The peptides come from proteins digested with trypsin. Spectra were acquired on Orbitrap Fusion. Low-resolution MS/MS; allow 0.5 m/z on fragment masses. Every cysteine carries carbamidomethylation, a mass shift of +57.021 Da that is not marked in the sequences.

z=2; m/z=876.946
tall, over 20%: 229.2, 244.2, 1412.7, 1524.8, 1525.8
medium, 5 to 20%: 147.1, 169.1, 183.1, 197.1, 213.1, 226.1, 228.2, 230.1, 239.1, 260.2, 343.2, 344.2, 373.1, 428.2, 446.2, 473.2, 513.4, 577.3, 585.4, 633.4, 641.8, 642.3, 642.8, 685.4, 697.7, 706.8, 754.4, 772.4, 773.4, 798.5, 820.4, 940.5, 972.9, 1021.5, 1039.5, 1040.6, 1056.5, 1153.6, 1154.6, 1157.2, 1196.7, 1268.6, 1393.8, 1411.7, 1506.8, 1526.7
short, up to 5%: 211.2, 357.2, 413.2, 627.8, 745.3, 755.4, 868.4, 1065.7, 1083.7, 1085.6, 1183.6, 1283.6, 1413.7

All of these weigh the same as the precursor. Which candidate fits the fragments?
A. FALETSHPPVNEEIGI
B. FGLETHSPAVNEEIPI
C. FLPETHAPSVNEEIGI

B
The b and y ions that match come to 1 for A, 11 for B and 2 for C.

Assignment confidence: secure
Identified fragments: 211.2 is y(2)-H2O | 229.2 is y(2) | 577.3 is b(11)++ | 641.8 is b(12)++ | 685.4 is b(6) | 706.8 is b(13)++ | 754.4 is b(7)-H2O | 772.4 is b(7) | 940.5 is b(9) | 1021.5 is b(10)-H2O | 1039.5 is b(10) | 1040.6 is b(10) 13C | 1153.6 is b(11) | 1393.8 is b(13)-H2O | 1411.7 is b(13) | 1506.8 is b(14)-H2O | 1524.8 is b(14) | 1525.8 is b(14) 13C